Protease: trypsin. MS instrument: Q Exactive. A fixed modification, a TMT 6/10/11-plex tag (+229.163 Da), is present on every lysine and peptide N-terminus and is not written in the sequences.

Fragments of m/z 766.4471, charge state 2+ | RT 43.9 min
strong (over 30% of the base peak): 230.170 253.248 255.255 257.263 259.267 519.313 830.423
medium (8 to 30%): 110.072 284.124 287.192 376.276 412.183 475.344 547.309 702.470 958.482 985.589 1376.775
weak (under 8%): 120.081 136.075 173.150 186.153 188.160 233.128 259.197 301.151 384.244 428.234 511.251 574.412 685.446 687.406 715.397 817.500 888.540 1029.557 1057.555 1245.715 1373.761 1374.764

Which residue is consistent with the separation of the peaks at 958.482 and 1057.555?
The residue matching the gap of 99.073 is valine (V), residue mass 99.068.

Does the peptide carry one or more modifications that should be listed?
No, none to report.

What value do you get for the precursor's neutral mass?
A neutral mass of 1530.880 Da follows from (m/z − 1.00728) × 2.

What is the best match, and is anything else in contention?
GPYPADQVVK - 0.99

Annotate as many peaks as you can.
  376.276 y1 +K
  475.344 y2 +V
  574.412 y3 +V
  702.470 y4 +Q
  817.500 y5 +D
  888.540 y6 +A
  985.589 y7 +P
  1245.715 y9 +PY
  287.192 b1 +G
  384.244 b2 +P
  547.309 b3 +Y
  715.397 b5 +PA
  830.423 b6 +D
  958.482 b7 +Q
  1057.555 b8 +V
  685.446 y4-NH3
  259.197 a1
  519.313 a3
  687.406 a5
  1029.557 a8
  284.124 internal PAD
  412.183 internal PADQ
  511.251 internal PADQV
  136.075 imm. Y
  230.170 whole tag

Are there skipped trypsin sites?
There are none.